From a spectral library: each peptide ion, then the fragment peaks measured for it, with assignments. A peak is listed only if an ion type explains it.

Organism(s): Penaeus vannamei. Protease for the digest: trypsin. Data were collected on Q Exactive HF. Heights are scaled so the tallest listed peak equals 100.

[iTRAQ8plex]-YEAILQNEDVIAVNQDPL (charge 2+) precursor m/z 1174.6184
136.076/3 (imm(Y))
143.119/3 (internal AV-CO)
171.113/5 (internal AV)
185.093/5 (internal DP-CO)
185.129/3 (internal AI)
211.144/4 (y2-H2O)
213.087/7 (internal DP)
214.119/5 (internal VN)
226.082/15 (internal NE-H2O)
229.155/100 (y2)
242.151/4 (internal LQ)
243.109/31 (internal QN)
244.091/12 (internal NE)
284.198/3 (internal VIA)
285.156/5 (internal AVN)
341.109/15 (internal NED-H2O)
344.182/18 (y3)
358.136/41 (internal NQD)
359.120/9 (internal NED)
413.216/3 (internal AVNQ)
457.204/9 (internal VNQD)
468.270/17 (b1)
487.179/7 (internal QNED)
569.329/4 (a2)
586.281/4 (y5)
597.313/21 (b2)
640.360/3 (a3)
668.350/38 (b3)
781.435/54 (b4)
894.520/32 (b5)
1022.578/24 (b6)
1136.621/7 (b7)
1265.667/6 (b8)
1380.688/25 (b9)
1479.762/15 (b10)
1592.842/10 (b11)
1663.879/5 (b12)
Conf.: very high, 99%

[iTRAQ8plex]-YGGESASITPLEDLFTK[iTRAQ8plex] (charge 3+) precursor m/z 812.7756
136.076/62 (imm(Y))
305.210/36 (tag ion)
340.188/32 (internal PLE)
451.316/91 (y1)
455.213/98 (internal PLED)
468.274/41 (b1)
552.364/100 (y2)
633.862/13 (y8 2+)
699.433/83 (y3)
711.359/35 (b4)
780.379/12 (b5-H2O)
798.394/21 (b5)
869.430/42 (b6)
927.548/23 (y5)
938.450/65 (b7-H2O)
956.463/54 (b7)
1051.534/27 (b8-H2O)
1056.584/20 (y6)
1069.550/27 (b8)
1152.580/26 (b9-H2O)
1170.594/55 (b9)
1266.721/31 (y8)
Conf.: very high, 99%